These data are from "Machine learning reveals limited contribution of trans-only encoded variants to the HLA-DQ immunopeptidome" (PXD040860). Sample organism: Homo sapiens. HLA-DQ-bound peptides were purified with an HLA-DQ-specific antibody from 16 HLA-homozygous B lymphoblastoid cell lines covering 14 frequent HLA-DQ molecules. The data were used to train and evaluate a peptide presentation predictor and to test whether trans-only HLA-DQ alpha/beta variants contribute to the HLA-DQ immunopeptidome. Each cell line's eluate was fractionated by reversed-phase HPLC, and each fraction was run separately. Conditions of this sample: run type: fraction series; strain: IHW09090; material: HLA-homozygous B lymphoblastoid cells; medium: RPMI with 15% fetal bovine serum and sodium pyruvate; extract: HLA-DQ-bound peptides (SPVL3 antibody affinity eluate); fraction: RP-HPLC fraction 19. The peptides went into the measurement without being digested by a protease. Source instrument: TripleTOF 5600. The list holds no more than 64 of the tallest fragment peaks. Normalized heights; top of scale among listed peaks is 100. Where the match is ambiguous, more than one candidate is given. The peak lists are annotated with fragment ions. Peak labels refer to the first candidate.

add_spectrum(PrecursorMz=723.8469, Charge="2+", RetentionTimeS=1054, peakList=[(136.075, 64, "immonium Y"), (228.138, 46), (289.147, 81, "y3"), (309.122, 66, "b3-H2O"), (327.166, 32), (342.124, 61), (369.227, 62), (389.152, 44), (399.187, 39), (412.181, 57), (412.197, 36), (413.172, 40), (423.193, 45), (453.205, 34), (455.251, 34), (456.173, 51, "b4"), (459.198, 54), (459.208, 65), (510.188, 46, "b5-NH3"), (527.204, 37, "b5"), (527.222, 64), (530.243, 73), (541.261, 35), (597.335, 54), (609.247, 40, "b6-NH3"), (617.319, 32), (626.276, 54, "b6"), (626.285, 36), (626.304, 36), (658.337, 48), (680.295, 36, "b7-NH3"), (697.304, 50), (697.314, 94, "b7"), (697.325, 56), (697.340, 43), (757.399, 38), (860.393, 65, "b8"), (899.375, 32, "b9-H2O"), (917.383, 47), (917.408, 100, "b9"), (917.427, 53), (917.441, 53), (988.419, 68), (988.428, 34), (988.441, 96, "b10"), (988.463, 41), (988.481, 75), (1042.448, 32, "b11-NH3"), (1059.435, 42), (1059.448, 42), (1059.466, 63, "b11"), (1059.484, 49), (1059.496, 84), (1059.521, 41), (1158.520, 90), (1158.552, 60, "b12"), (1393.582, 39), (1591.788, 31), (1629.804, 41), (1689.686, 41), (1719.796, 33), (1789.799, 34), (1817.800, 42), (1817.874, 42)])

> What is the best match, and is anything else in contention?
  NPDEAVAYGAAVQAA, probability 99%

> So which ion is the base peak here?
Peak m/z 917.408 -> b9: the first 9 residues (NPDEAVAYG), charge 1+.

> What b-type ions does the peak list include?
b4, b5, b6, b7, b8, b9, b10, b11 and b12.

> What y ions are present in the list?
y3.